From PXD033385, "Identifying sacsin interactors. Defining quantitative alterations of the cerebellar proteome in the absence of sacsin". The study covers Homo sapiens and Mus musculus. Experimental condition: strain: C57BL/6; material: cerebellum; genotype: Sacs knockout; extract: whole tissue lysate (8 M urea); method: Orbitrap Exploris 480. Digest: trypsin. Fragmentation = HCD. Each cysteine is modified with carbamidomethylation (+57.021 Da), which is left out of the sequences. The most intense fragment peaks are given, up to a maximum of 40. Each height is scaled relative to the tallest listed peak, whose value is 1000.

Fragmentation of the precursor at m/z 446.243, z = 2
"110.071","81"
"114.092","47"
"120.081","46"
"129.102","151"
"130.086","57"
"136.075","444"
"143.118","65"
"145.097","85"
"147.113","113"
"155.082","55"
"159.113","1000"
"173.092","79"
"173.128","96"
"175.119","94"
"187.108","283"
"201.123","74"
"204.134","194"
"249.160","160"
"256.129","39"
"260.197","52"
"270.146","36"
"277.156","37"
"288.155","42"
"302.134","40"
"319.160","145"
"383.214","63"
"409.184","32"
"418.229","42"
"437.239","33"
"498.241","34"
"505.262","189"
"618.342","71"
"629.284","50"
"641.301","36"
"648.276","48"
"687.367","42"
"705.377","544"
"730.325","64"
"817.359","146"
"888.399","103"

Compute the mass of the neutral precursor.
Using (m/z − 1.00728) × 2, the mass is 890.471 Da.

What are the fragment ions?
129.102 [y1-H2O], 130.086 [y1-NH3], 147.113 [y1], 159.113 [a2], 173.128 [SL-CO internal], 187.108 [b2], 201.123 [SL internal], 204.134 [y2], 256.129 [b3-H2O], 270.146 [SLS-H2O internal], 288.155 [SLS internal], 302.134 [y3-NH3], 319.160 [y3], 418.229 [y4], 437.239 [p-H2O²⁺], 505.262 [y5], 618.342 [y6], 687.367 [y7-H2O], 705.377 [y7]

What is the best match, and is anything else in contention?
SVSLSVDGK
Reliability: very high
Also possible: none found

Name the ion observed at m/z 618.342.
m/z 618.342 is assigned as y6, that is, the last 6 residues (LSVDGK), charge 1+.

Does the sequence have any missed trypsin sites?
None.

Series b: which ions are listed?
b2.